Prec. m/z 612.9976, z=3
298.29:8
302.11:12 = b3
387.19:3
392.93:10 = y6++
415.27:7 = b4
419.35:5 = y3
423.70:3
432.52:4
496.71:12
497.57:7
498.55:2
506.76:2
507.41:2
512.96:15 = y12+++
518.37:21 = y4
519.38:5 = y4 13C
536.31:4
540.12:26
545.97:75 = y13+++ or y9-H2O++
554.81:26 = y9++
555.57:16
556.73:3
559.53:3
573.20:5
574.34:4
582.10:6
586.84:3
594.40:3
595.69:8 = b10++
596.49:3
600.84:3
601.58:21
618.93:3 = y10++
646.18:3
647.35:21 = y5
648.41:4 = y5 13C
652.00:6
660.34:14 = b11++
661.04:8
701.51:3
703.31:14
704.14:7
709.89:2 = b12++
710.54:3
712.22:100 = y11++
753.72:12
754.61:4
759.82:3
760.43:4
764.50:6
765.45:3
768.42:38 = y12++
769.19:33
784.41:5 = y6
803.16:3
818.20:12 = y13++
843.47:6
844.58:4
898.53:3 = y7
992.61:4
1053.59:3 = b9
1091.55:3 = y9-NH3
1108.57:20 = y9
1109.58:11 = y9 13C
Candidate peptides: {"SDVLWKPLNHEVLMR": "99%"}
Modified residues: none
Calculated mass: 1835.9716 Da
Error: -0.4 ppm
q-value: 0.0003

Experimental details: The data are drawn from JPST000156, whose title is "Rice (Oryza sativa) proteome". Sample source (organism): Oryza sativa. The sample: material: undifferentiated cultured cells; extract: tryptic digest. Enzyme: trypsin. The mass spectrometer used for acquisition was LTQ Orbitrap. The fragment scans are low resolution (about ±0.5 m/z).